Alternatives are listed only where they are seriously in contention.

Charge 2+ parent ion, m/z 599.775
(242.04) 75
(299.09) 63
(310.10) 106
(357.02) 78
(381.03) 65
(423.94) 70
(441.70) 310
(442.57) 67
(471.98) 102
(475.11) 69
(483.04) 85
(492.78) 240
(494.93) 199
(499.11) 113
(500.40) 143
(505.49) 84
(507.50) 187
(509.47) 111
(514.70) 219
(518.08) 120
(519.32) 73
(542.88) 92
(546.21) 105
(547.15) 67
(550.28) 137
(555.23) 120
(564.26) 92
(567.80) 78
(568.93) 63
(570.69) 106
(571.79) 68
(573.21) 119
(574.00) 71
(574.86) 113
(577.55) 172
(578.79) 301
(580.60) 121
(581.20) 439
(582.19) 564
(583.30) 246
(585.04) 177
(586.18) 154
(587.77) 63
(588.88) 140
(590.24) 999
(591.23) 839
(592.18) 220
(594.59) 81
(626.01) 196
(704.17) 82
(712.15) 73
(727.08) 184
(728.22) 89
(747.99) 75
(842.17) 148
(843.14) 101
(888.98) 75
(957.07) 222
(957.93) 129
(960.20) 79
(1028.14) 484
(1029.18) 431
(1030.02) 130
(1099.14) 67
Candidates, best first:
1. VAADDTMNAYK (0.99)
Mods: none; Chemical formula: C50H79N13O19S; Monoisotopic mass: 1197.5336 Da; Backbone bonds with an ion: 9 of 10; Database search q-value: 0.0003; Observed mass: 1197.535 Da; Stretches of unproven order: Y10-K11
Peak identities:
m/z 1028.14: y9+
m/z 957.07: y8+
m/z 514.70: y9++
m/z 494.93: y4+
m/z 626.01: y5+
m/z 727.08: y6+
m/z 842.17: y7+
m/z 550.28: y10++
m/z 957.93: y8+ isotope
m/z 471.98: b5+
m/z 843.14: y7+ isotope
m/z 728.22: y6+ isotope
m/z 704.17: b7+
m/z 357.02: b4+
m/z 888.98: b9+
m/z 242.04: b3+
m/z 1099.14: y10+
m/z 381.03: y3+

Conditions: Digestion: trypsin. The data were collected using CID fragmentation. Fragment m/z values are accurate only to about 0.5.